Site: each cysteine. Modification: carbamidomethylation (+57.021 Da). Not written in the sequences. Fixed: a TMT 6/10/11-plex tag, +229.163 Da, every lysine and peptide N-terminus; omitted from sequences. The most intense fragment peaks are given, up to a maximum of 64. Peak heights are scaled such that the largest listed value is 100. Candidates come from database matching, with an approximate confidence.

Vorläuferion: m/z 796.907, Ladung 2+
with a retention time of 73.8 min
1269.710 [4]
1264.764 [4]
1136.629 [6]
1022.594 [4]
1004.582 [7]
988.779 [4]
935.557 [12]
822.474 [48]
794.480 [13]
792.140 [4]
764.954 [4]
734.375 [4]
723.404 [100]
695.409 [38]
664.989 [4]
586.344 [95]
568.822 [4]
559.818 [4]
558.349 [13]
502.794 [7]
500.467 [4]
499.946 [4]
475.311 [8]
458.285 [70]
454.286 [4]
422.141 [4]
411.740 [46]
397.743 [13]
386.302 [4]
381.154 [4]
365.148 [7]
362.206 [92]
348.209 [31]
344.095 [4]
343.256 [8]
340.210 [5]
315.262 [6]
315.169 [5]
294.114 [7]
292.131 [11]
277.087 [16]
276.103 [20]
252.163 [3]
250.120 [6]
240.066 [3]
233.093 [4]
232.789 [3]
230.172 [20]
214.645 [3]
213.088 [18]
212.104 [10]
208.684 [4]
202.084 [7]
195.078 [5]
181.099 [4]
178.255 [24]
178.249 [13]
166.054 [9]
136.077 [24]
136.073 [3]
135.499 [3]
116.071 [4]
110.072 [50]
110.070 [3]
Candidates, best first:
1. IDQHVISNYQM[+15.9949] - 0.99
Mods: oxidation on M11
Intensity explained: 68%
Cleavages seen: 10 of 10
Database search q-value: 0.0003
From protein: Nickel-dependent hydrogenase large subunit (Dhaf_3270, B8G2D8)
Residues: 442-452
Precursor neutral mass: 1591.799 Da
Specificity: one end was not made by the enzyme
Residues the ladder does not order: none
Explained peaks:
1269.710 [4] "unknown"
1264.764 [4] "unknown"
1136.629 [6] "b8"
1022.594 [4] "b7"
1004.582 [7] "b7-H2O"
988.779 [4] "unknown"
935.557 [12] "b6"
822.474 [48] "b5"
794.480 [13] "a5"
792.140 [4] "unknown"
764.954 [4] "unknown"
734.375 [4] "unknown"
723.404 [100] "b4"
695.409 [38] "a4"
664.989 [4] "unknown"
586.344 [95] "b3"
568.822 [4] "b8^2"
559.818 [4] "b8-H2O^2"
558.349 [13] "a3"
502.794 [7] "b7-H2O^2"
500.467 [4] "unknown"
499.946 [4] "unknown"
475.311 [8] "unknown"
458.285 [70] "b2"
454.286 [4] "unknown"
422.141 [4] "unknown"
411.740 [46] "b5^2"
397.743 [13] "unknown"
386.302 [4] "unknown"
381.154 [4] "int DQH"
365.148 [7] "int SNY"
362.206 [92] "unknown"
348.209 [31] "unknown"
344.095 [4] "unknown"
343.256 [8] "b1"
340.210 [5] "unknown"
315.262 [6] "a1"
315.169 [5] "int ISN"
294.114 [7] "y2"
292.131 [11] "int YQ"
277.087 [16] "y2-NH3"
276.103 [20] "y2-H2O"
252.163 [3] "unknown"
250.120 [6] "unknown"
240.066 [3] "unknown"
233.093 [4] "unknown"
232.789 [3] "unknown"
230.172 [20] "intact tag"
214.645 [3] "unknown"
213.088 [18] "unknown"
212.104 [10] "unknown"
208.684 [4] "unknown"
202.084 [7] "int SN"
195.078 [5] "unknown"
181.099 [4] "unknown"
178.255 [24] "unknown"
178.249 [13] "unknown"
166.054 [9] "y1"
136.077 [24] "Imm-Y"
136.073 [3] "unknown"
135.499 [3] "unknown"
116.071 [4] "unknown"
110.072 [50] "Imm-H"
110.070 [3] "unknown"

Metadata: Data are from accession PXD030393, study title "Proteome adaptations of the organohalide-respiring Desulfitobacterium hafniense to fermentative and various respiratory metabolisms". Taxon: Desulfitobacterium hafniense DCB-2. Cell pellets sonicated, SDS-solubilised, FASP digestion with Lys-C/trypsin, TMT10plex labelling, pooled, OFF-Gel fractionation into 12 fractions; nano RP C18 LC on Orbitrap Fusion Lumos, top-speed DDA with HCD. Experimental condition: strain: DCB-2; material: cells; extract: OFF-Gel peptide fraction; fraction: 04. Proteins were subjected to digestion with trypsin. The measurements used Orbitrap Fusion Lumos as the mass spectrometer and HCD for fragmentation.